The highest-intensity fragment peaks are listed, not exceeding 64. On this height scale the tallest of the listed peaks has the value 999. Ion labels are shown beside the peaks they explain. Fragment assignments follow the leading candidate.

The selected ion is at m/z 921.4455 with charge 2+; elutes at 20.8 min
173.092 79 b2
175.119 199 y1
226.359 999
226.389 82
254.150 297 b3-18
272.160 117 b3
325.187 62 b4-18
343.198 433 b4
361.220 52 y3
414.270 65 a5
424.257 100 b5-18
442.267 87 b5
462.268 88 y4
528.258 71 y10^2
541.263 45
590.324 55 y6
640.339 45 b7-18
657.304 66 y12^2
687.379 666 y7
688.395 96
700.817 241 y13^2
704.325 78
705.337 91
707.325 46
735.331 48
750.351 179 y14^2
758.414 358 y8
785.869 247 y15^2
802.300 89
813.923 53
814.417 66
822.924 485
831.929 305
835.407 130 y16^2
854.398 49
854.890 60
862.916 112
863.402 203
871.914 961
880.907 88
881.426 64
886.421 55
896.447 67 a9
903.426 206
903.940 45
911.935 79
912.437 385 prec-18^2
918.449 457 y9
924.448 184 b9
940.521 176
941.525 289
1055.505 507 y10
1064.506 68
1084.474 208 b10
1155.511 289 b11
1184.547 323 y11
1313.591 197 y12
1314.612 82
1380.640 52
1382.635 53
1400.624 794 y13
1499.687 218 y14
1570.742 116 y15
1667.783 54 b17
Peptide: ATVAVSEEHC[+57.0215]APGATSVR
Probability: 99%
PTMs: carbamidomethylation on C10
Elemental formula: C75H124N24O28S
Cleavages seen: 14 of 17
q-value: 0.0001
Organism: Homo sapiens
Measured neutral mass: 1840.876 Da
Residues whose order the peaks leave open: A1-T2, G13-A14, S16-V17

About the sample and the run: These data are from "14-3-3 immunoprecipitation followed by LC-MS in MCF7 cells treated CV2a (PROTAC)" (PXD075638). The material is from Homo sapiens. Experimental condition: strain: MCF7; material: cells; extract: pan-14-3-3 immunoprecipitation. Protease: trypsin. Peptides were fragmented with HCD and the spectra were recorded on Orbitrap Exploris 480.